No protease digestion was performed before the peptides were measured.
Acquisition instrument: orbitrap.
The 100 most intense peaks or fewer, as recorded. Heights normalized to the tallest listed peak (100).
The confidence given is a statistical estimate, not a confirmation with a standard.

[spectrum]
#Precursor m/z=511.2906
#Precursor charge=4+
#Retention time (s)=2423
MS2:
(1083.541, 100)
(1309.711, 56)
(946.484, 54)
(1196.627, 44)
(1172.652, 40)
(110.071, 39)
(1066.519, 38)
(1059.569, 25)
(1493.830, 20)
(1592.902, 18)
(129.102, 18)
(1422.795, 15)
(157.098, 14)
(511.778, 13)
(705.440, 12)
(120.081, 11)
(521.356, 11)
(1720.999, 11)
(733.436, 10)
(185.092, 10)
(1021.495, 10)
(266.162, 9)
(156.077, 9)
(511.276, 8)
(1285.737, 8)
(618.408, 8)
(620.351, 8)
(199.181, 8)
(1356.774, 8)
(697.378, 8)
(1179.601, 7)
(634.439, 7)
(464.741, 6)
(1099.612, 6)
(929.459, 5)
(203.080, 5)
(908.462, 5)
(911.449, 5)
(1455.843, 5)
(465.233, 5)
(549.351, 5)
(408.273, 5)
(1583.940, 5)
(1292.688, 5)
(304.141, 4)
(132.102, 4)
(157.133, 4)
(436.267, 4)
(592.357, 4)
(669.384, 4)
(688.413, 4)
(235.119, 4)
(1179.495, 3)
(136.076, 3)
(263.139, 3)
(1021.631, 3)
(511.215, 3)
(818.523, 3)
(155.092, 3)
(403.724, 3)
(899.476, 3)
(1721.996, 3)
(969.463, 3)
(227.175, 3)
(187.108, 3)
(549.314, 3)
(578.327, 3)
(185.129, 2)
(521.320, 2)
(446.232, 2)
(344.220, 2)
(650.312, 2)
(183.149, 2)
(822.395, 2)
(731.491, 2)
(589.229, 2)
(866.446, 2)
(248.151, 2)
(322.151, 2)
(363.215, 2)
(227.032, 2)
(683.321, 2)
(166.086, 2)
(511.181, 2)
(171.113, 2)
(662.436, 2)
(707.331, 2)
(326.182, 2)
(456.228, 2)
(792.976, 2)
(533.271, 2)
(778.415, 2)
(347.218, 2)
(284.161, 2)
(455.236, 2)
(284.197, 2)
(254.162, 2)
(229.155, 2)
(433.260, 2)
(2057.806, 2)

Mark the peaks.
- 156.08: y1+ +H
- 683.32: y5+
- 1083.54: y8+ +PFR
- 1196.63: y9+ +I
- 1309.71: y10+ +I
- 1422.80: y11+ +I
- 1493.83: y12+ +A
- 1592.90: y13+ +V
- 1721.00: y14+ +K
- 185.09: b2+ +SP
- 322.15: b3+ +H
- 549.31: b5+ +KV
- 620.35: b6+ +A
- 733.44: b7+ +I
- 822.40: y6-NH3+
- 969.46: y7-NH3+
- 1066.52: y8-NH3+
- 533.27: y8-H2O++
- 1179.60: y9-NH3+
- 1292.69: y10-NH3+
- 304.14: b3-H2O+
- 157.10: a2+
- 521.32: a5+
- 592.36: a6+
- 705.44: a7+
- 157.13: internal-AI-CO
- 171.11: internal-VA
- 185.13: internal-AI
- 199.18: internal-II-CO
- 227.18: internal-II
- 235.12: internal-PH
- 266.16: internal-HK
- 284.20: internal-VAI
- 363.22: internal-PHK
- 436.27: internal-HKVA
- 110.07: H immonium
- 120.08: F immonium
- 1722.00: y14+ M+1

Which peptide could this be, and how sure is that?
SPHKVAIIIPFRNRQEH
Reliability: secure, 99%

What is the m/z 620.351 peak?
For m/z 620.351, the assignment is b6+: the first 6 residues (SPHKVA), charge 1+.

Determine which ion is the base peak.
The peak at m/z 1083.541 is y8+: the last 8 residues (PFRNRQEH), charge 1+.

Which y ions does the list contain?
y1, y5, y8, y9, y10, y11, y12, y13 and y14.

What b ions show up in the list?
b2, b3, b5, b6 and b7.